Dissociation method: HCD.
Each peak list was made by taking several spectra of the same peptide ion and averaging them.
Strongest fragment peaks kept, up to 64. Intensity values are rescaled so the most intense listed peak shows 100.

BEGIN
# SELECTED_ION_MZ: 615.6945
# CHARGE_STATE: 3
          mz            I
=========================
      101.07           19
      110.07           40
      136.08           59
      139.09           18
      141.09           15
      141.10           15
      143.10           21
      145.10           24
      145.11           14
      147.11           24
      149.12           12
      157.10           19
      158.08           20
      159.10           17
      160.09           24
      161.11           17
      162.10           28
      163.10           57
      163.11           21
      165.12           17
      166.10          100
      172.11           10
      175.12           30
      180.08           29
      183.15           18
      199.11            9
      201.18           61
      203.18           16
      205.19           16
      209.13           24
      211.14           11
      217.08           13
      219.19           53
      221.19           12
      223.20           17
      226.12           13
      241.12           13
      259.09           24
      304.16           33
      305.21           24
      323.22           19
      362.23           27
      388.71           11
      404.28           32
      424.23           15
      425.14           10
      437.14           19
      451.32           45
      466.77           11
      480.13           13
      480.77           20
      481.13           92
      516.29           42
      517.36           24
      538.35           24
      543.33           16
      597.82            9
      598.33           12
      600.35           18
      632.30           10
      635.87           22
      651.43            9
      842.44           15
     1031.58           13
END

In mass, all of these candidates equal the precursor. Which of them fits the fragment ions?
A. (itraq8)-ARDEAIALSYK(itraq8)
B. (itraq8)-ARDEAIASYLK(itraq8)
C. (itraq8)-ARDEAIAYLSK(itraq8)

Select C ((itraq8)-ARDEAIAYLSK(itraq8)). Count the b and y ions that match: 6 for A, 6 for B and 9 for C.

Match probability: 0.99
Interpreted peaks: 136.08 (Imm-Y), 305.21 (tag ion), 388.71 (b4++), 424.23 (b5++), 451.32 (y1+), 480.77 (b6++), 516.29 (b7++), 538.35 (y2+), 597.82 (b8++), 598.33 (b8++ isotope), 651.43 (y3+), 1031.58 (b7+)